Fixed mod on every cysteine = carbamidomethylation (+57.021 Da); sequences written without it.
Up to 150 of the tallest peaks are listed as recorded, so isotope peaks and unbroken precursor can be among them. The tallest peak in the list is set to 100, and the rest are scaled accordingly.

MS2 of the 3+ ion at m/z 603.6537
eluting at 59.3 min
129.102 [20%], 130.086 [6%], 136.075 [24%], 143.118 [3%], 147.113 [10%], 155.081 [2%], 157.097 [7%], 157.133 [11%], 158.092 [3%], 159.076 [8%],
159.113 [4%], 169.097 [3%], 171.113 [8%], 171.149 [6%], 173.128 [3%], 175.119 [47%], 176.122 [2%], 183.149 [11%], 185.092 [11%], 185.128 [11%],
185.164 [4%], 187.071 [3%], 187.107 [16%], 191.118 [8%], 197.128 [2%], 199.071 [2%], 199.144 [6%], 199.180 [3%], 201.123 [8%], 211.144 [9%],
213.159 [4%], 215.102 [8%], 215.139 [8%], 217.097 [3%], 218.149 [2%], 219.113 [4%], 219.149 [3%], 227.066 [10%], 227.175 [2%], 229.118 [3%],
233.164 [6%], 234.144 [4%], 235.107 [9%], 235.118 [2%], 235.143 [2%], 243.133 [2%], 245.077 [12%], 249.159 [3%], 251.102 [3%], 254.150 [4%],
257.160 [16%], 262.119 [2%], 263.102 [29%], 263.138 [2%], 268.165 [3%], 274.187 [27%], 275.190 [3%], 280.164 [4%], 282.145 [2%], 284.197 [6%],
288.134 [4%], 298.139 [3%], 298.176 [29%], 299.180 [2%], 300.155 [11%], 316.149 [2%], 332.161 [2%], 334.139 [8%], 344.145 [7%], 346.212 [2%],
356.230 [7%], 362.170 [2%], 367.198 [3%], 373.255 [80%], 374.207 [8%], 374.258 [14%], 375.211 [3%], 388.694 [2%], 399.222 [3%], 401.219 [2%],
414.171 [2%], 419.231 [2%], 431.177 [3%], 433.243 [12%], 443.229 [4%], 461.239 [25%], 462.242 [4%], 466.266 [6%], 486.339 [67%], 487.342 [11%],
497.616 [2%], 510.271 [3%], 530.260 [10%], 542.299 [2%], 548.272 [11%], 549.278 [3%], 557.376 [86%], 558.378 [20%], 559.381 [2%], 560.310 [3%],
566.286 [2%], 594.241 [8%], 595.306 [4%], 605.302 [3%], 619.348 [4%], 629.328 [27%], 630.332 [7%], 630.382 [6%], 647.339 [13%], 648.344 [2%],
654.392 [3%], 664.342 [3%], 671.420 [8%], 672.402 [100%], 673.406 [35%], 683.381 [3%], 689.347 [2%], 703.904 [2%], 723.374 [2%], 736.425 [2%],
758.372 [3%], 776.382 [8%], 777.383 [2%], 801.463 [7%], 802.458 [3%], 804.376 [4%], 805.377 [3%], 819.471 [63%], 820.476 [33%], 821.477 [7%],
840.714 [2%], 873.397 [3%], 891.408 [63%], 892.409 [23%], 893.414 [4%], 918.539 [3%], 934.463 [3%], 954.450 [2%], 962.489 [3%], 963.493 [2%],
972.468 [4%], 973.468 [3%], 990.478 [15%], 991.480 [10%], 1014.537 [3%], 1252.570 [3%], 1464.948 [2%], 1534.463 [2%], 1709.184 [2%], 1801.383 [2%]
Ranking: {"SPLYSVEDVFN[Deamidated]AIVVR": "99%"}
Chemical formula: C83H129N19O26
Monoisotopic mass: 1807.9356 Da
Source protein: Homoserine dehydrogenase (Cthe_1376, A3DF79)
Residues: 267-282
Taxon: Acetivibrio thermocellus
Measured neutral mass: 1807.939 Da
Residues the ladder does not order: S1-P2
Marked peaks: y1 at 175.12, y2 at 274.19, y3 at 373.26, y4 at 486.34, y5 at 557.38, y6 at 672.40, y7 at 819.47, y8 at 918.54, b2 at 185.09, b3 at 298.18, b4 at 461.24, b5 at 548.27, b6 at 647.34, b7 at 776.38, b8 at 891.41, b9 at 990.48, b11 at 1252.57, y1-NH3 at 158.09, y2-NH3 at 257.16, y3-NH3 at 356.23, b3-H2O at 280.16, b4-H2O at 443.23, b5-H2O at 530.26, b6-H2O at 629.33, b7-H2O at 758.37, b8-H2O at 873.40, b9-H2O at 972.47, a2 at 157.10, a4 at 433.24, a6 at 619.35, AI-CO internal at 157.13, N[Deamidated]A-CO internal at 159.08, SV-CO internal at 159.11, SV-H2O internal at 169.10, VV-CO internal at 171.15, PL-CO internal at 183.15, AI internal at 185.13, IV-CO internal at 185.16, N[Deamidated]A internal at 187.07, SV internal at 187.11, VV internal at 199.14, VE-CO internal at 201.12, PL internal at 211.14, IV internal at 213.16, DV internal at 215.10, ED-H2O internal at 227.07, VE internal at 229.12, FN[Deamidated]-CO internal at 235.11, ED internal at 245.08, YS internal at 251.10, FN[Deamidated] internal at 263.10, AIV internal at 284.20, SVE-H2O internal at 298.14, N[Deamidated]AI internal at 300.16, SVE internal at 316.15, FN[Deamidated]A internal at 334.14, VED internal at 344.15, DVF internal at 362.17, PLY internal at 374.21, N[Deamidated]AIV internal at 399.22, SVED internal at 431.18, PLYSV internal at 560.31, PLYSVE internal at 689.35, imm. Y at 136.08, y1 iso1 at 176.12, y2 iso1 at 275.19, b3 iso1 at 299.18, y3 iso1 at 374.26, PLY internal iso1 at 375.21, b4 iso1 at 462.24, y4 iso1 at 487.34, b5 iso1 at 549.28, y5 iso1 at 558.38, y5 iso2 at 559.38, b6-H2O iso1 at 630.33, b6 iso1 at 648.34, y6 iso1 at 673.41, b7 iso1 at 777.38, y7 iso1 at 820.48, y7 iso2 at 821.48, b8 iso1 at 892.41, b8 iso2 at 893.41, b9-H2O iso1 at 973.47, b9 iso1 at 991.48

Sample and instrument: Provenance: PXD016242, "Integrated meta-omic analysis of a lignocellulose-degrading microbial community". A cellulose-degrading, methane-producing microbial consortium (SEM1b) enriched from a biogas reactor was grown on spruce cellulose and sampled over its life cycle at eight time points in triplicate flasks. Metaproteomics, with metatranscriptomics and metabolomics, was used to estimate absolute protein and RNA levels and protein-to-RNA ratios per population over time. The sample: organism: SEM1b microbial consortium (Ruminiclostridium thermocellum, Coprothermobacter proteolyticus, Methanothermobacter thermautotrophicus and others); material: cells from culture; medium: spruce cellulose medium; time: 13 h. Proteins were proteolysed with trypsin. Mass spectrometer: Q Exactive. Fragmentation method: HCD.